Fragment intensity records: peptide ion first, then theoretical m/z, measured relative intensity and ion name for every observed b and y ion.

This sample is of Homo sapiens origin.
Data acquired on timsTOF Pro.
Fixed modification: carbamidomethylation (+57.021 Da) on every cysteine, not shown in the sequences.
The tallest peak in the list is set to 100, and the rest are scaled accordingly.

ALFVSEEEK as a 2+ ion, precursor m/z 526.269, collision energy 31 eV
276.155 28 y2
332.197 35 b3
405.198 18 y3
534.241 39 y4
621.273 68 y5
720.341 85 y6
867.409 100 y7
980.494 38 y8

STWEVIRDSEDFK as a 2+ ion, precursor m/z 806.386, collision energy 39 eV
294.181 100 y2
375.166 65 b3
409.208 58 y3
504.209 66 b4
603.277 65 b5
625.283 47 y5
716.361 41 b6
740.310 36 y6
872.462 41 b7
896.411 34 y7
987.489 38 b8
1009.495 28 y8
1108.563 59 y9
1203.564 28 b10
1237.606 45 y10
1318.591 76 b11
1423.685 6 y11
1465.659 37 b12

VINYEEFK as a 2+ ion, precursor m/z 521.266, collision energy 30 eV
294.181 79 y2
423.224 100 y3
552.266 54 y4
715.330 45 y5
829.373 96 y6
895.420 20 b7
942.457 48 y7

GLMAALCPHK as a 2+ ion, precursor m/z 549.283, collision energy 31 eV
284.172 55 y2
373.190 48 b4
381.224 17 y3
444.228 57 b5
541.255 99 y4
557.312 40 b6
654.339 58 y5
725.376 90 y6
796.413 100 y7
927.454 33 y8

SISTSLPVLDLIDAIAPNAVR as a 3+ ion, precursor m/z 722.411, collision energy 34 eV
288.155 33 b3
459.267 29 y4
463.756 51 y9(2+)
556.320 50 y5
589.319 19 b6
627.357 97 y6
740.430 4 y14(2+)
740.441 65 y7
785.440 47 b8
788.956 48 y15(2+)
811.478 33 y8
898.524 15 b9
926.505 100 y9
1013.551 50 b10
1039.589 27 y10
1039.596 21 y20(2+)
1152.674 26 y11

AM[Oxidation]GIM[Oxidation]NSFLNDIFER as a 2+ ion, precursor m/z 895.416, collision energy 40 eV
389.185 59 b4
451.230 66 y3
536.221 64 b5
564.314 72 y4
679.341 100 y5
793.384 49 y6

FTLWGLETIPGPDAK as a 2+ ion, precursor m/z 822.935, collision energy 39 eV
362.207 38 b3
487.251 46 y5
548.287 33 b4
584.304 100 y6
605.308 38 b5
697.388 20 y7
718.392 25 b6
798.436 66 y8
847.435 38 b7
927.478 25 y9
948.483 23 b8
1040.562 17 y10
1097.584 34 y11
1283.663 30 y12

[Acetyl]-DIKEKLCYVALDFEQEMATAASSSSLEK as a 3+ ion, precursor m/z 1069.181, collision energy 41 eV
563.304 16 y5
591.787 65 y12(2+)
650.336 48 y6
737.368 33 y7
745.882 71 b12(2+)
808.405 90 y8
879.442 67 y9
883.937 81 b14(2+)
947.966 70 b15(2+)
980.490 98 y10
1012.488 100 b16(2+)
1051.527 6 y11
1057.502 55 y20(2+)
1113.526 59 b18(2+)
1164.050 55 b19(2+)
1182.567 42 y12
1199.569 70 b20(2+)
1311.610 26 y13

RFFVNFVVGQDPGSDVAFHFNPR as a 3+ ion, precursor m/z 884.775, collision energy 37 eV
272.172 26 y2
304.177 28 b2
332.682 33 b5(2+)
335.675 33 y5(2+)
386.215 27 y3
409.209 20 y6(2+)
444.727 45 y7(2+)
451.245 23 b3
455.750 70 b7(2+)
494.262 30 y8(2+)
505.285 25 b8(2+)
533.283 34 y4
533.795 42 b9(2+)
550.314 13 b4
551.775 27 y9(2+)
595.291 32 y10(2+)
597.825 20 b10(2+)
623.802 27 y11(2+)
655.338 76 b11(2+)
664.357 95 b5
670.342 44 y5
672.328 100 y12(2+)
729.842 19 y13(2+)
732.375 15 b13(2+)
793.871 26 y14(2+)
811.425 32 b6
817.410 53 y6
822.382 14 y15(2+)
833.405 41 b15(2+)
871.916 30 y16(2+)
882.939 20 b16(2+)
888.448 29 y7
910.493 74 b7
918.457 44 b17(2+)
921.450 31 y17(2+)
987.516 23 y8
991.992 27 b18(2+)
994.984 9 y18(2+)
1009.562 20 b8
1052.006 21 y19(2+)
1060.521 18 b19(2+)
1066.583 20 b9
1102.543 33 y9
1134.055 23 b20(2+)
1189.575 23 y10
1191.077 14 b21(2+)
1194.642 12 b10
1246.596 31 y11
1248.608 14 y22(2+)
1309.669 61 b11
1343.649 44 y12
1458.676 8 y13
1586.735 12 y14
1643.756 8 y15
1665.802 7 b15

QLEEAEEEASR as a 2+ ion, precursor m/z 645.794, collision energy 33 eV
242.150 24 b2
262.151 25 y2
333.188 41 y3
371.193 14 b3
462.231 20 y4
571.272 15 b5
591.273 55 y5
720.316 100 y6
791.353 38 y7
920.396 64 y8
958.400 15 b8
1049.438 39 y9
1162.522 26 y10

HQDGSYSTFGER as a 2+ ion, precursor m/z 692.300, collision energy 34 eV
266.125 85 b2
525.205 90 b5
609.299 59 y5
696.331 87 y6
859.394 57 y7
1003.448 28 y9
1118.475 100 y10
1209.481 37 b11
1246.533 19 y11

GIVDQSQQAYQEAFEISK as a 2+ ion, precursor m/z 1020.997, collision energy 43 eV
234.145 74 y2
347.229 45 y3
385.208 100 b4
513.267 51 b5
600.299 57 b6
623.340 69 y5
694.377 39 y6
728.357 74 b7
823.420 66 y7
856.416 65 b8
927.453 12 b9
951.478 43 y8
1090.516 28 b10
1114.542 62 y9
1185.579 36 y10
1313.637 30 y11
1441.696 38 y12
1565.723 36 b14